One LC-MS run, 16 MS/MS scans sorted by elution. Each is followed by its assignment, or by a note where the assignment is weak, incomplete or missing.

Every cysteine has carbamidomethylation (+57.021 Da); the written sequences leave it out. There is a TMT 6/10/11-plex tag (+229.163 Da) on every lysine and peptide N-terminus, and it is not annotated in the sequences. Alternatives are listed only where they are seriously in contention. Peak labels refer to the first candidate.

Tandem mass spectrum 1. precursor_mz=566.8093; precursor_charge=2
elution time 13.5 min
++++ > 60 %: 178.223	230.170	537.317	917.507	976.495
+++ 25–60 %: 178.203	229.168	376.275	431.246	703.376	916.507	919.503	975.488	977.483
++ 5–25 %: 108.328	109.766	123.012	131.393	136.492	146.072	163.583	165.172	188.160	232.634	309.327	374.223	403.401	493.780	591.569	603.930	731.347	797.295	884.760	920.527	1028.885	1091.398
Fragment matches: no ion series assigned
Candidate: not identified

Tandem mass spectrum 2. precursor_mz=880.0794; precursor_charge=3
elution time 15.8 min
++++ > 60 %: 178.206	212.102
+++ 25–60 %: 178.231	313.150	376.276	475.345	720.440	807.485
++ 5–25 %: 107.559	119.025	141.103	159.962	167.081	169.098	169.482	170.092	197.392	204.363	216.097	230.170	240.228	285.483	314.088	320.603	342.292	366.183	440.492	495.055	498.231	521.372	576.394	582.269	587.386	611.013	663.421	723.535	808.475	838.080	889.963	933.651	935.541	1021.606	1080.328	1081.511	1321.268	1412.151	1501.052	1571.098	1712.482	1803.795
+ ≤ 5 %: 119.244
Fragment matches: no ion series assigned
Candidate: no confident match

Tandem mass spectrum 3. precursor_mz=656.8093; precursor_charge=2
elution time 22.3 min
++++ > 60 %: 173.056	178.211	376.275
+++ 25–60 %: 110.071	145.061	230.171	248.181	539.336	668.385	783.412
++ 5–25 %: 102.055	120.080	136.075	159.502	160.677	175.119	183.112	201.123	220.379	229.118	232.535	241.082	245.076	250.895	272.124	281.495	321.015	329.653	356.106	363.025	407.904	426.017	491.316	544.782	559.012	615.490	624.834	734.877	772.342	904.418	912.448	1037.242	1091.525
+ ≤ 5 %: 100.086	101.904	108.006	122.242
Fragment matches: no ion series assigned
Candidate: unknown

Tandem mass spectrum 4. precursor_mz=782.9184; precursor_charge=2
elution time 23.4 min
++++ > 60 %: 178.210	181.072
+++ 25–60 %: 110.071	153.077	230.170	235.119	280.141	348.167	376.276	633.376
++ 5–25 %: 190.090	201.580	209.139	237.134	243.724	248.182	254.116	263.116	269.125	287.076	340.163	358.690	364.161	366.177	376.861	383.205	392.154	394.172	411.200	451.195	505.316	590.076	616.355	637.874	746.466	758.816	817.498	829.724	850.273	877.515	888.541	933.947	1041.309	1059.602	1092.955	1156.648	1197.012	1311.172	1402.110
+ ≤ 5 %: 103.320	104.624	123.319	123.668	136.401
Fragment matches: no ion series assigned
Candidate: unassigned

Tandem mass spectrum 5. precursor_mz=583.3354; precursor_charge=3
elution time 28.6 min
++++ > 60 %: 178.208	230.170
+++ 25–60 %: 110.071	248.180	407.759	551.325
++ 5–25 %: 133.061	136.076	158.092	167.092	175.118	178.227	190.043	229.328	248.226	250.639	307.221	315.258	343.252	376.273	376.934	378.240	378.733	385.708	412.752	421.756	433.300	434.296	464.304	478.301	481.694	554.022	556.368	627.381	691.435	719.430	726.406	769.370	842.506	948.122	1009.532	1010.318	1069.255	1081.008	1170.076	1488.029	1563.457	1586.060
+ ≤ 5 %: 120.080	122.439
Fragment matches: no ion series assigned
Candidate: none found

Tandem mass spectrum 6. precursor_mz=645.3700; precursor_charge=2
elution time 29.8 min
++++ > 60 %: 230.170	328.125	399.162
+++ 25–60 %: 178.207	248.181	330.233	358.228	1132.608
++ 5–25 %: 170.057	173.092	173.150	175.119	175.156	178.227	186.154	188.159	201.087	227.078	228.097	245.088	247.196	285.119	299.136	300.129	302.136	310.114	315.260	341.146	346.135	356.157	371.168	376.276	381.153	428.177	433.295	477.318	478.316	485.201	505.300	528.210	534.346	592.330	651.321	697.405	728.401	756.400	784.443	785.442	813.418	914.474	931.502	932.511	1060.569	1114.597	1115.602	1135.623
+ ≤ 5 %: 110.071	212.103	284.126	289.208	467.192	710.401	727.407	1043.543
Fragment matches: no ion series assigned
Candidate: no peptide assigned

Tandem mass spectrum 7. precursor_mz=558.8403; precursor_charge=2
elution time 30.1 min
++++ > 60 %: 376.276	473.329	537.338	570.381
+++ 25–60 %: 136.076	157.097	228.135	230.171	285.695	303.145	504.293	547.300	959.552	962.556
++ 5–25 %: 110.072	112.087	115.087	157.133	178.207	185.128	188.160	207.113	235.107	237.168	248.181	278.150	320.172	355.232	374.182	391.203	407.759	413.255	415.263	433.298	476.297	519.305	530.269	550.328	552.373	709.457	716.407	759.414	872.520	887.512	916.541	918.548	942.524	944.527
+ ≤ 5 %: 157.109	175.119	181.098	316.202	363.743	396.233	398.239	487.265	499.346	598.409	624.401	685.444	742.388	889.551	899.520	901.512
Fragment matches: no ion series assigned
Candidate: unassigned

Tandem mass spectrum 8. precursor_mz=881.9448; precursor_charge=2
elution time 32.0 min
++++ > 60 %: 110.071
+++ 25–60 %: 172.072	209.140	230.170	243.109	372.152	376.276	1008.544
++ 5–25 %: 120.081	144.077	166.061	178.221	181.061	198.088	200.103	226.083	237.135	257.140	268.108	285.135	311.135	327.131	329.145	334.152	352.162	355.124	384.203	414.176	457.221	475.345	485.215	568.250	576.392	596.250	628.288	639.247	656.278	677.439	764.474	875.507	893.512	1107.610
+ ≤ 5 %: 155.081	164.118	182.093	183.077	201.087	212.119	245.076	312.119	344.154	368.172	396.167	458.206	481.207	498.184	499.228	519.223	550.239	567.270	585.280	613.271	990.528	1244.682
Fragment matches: no ion series assigned
Candidate: no reliable match

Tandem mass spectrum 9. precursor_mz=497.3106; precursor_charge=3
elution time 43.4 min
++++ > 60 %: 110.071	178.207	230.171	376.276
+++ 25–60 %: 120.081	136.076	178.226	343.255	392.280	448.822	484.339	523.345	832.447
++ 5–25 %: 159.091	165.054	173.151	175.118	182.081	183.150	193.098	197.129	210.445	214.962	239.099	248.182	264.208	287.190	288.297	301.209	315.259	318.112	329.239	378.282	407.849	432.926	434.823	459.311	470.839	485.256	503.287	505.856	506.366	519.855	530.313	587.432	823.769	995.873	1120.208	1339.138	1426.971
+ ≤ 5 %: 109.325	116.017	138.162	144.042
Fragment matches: no ion series assigned
Candidate: no reliable match

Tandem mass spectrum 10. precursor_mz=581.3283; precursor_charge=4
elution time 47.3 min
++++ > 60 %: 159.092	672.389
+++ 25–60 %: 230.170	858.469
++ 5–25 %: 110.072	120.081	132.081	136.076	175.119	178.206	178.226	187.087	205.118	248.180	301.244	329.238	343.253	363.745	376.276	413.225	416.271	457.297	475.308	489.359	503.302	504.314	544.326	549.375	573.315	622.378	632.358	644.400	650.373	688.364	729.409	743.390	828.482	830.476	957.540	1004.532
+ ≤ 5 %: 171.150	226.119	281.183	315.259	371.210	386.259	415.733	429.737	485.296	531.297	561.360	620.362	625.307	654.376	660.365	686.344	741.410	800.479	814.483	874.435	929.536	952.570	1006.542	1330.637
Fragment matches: no ion series assigned
Candidate: no reliable match

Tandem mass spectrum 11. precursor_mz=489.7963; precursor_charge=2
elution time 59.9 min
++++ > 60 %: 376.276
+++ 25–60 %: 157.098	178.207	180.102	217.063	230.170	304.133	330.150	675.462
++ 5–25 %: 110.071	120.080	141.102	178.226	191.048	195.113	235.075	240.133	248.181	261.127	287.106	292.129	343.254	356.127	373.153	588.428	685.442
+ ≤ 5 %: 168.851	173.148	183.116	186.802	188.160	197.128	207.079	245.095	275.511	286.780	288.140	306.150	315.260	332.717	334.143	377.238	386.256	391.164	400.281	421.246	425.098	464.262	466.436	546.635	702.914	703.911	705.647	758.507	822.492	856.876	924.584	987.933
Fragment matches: no ion series assigned
Candidate: no confident match

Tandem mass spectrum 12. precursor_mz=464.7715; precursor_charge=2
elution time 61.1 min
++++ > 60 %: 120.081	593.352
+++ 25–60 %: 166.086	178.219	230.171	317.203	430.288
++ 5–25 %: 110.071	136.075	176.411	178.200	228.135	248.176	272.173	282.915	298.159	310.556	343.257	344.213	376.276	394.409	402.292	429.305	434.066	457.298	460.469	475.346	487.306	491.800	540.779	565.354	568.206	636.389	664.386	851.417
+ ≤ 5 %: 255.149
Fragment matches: no ion series assigned
Candidate: no peptide assigned

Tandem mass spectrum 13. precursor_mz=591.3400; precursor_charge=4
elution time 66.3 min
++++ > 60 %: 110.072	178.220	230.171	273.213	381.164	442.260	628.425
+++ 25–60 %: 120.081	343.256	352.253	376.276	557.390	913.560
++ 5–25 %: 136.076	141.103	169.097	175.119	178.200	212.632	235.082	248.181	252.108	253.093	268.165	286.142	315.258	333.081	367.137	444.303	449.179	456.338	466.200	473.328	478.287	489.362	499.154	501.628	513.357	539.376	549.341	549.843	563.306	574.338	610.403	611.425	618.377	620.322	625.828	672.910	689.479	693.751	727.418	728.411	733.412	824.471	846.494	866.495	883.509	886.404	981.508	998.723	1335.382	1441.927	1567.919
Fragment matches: no ion series assigned
Candidate: not identified
Several fragments fit a peptide of similar m/z: LITAIGDVVNHDPAVGDRLR [z=4] - y1 = 175.119, y3 = 444.303, b2 = 456.338, b3 = 557.390, b4 = 628.425, y8 = 883.509, b7 = 913.560

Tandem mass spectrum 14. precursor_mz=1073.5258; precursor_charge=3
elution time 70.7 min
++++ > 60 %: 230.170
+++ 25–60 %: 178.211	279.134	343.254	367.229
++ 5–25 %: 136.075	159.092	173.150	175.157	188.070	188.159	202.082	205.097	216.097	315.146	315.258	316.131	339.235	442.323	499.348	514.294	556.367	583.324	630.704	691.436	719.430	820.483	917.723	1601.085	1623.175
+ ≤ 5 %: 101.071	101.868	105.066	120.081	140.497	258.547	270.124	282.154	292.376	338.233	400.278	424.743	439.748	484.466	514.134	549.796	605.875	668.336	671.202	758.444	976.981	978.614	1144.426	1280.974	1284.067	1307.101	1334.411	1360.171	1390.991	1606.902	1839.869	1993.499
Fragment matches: no ion series assigned
Candidate: unidentified

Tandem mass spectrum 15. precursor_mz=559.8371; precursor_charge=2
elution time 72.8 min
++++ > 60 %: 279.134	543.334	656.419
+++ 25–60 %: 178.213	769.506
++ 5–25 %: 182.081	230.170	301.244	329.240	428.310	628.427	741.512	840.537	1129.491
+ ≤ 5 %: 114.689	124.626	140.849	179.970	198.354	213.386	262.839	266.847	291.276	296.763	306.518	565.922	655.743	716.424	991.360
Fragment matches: no ion series assigned
Candidate: unknown

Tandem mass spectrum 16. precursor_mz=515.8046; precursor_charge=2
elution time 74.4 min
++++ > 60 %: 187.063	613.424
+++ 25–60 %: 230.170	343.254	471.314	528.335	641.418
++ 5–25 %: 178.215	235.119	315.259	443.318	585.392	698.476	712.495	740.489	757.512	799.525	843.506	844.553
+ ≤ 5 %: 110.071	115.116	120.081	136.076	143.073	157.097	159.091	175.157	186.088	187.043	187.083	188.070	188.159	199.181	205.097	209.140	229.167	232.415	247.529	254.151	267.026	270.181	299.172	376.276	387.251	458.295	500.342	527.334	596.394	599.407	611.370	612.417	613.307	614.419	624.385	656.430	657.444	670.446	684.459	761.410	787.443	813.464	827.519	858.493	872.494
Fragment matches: no ion series assigned
Candidate: unassigned

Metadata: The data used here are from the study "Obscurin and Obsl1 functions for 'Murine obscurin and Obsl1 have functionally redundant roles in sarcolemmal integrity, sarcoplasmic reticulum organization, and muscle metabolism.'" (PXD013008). The specimen is from Mus musculus. The study asks what unique and redundant roles obscurin and its homolog Obsl1 play in skeletal muscle, using obscurin knockout, muscle-specific Obsl1 knockout and double knockout mice. Tibialis anterior and soleus muscle proteomes were compared between control and knockout genotypes using isobaric labelling with all genotypes multiplexed in one set per muscle. Whole muscle lysed, acto-myosin removed by precipitation, trypsin digest, isobaric TMT labelling, pooled and fractionated by high pH reverse phase; nano UPLC C18 on Orbitrap with HCD and EThcD fragmentation. Sample conditions: run type: fraction series; material: soleus muscle. Protease used: trypsin. MS2 spectra: HCD, acquired on LTQ Orbitrap Elite.